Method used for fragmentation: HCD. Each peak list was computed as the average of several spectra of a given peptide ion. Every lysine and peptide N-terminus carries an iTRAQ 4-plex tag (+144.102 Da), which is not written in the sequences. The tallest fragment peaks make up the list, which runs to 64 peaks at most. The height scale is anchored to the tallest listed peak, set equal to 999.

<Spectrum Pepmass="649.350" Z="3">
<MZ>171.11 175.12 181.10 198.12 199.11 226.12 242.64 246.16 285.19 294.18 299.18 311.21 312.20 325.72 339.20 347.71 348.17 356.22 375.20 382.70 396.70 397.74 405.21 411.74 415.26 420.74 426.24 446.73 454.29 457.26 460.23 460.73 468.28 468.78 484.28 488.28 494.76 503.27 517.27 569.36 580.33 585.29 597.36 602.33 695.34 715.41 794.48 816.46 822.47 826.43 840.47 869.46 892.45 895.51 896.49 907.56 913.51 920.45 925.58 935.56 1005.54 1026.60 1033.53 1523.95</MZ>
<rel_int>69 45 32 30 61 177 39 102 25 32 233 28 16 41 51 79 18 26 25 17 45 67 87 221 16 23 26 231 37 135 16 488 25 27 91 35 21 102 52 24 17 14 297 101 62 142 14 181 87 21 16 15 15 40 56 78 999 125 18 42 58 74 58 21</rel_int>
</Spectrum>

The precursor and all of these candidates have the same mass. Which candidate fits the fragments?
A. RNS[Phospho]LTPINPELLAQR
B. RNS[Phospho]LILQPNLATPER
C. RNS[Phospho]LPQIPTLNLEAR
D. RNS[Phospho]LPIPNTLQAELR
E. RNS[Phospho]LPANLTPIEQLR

(C)

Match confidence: secure, 99%
Annotated peaks: int PT-CO (171.11), y1+ (175.12), int PT-H2O (181.10), int PQ-CO (198.12), int PT (199.11), int PQ (226.12), b3-H3PO4++ (242.64), y2+ (246.16), int IPT-H2O (294.18), b4-H3PO4++ (299.18), int IPT (312.20), int LPQ (339.20), b5-H3PO4++ (347.71), b4++ (348.17), y3+ (375.20), b5++ (396.70), b6-H3PO4++ (411.74), b2+ (415.26), int PTLN (426.24), y8++ (457.26), b6++ (460.73), b7-H3PO4++ (468.28), b7-H3PO4++ iso1 (468.78), b3-H3PO4+ (484.28), y4+ (488.28), b7++ (517.27), y5-NH3+ (585.29), b4-H3PO4+ (597.36), y5+ (602.33), b4+ (695.34), y6+ (715.41), y7+ (816.46), b6-H3PO4+ (822.47), a6+ (892.45), y8-H2O+ (895.51), y8-NH3+ (896.49), y8+ (913.51), b6+ (920.45), b7-H3PO4+ (935.56), a7+ (1005.54), y9+ (1026.60), b7+ (1033.53)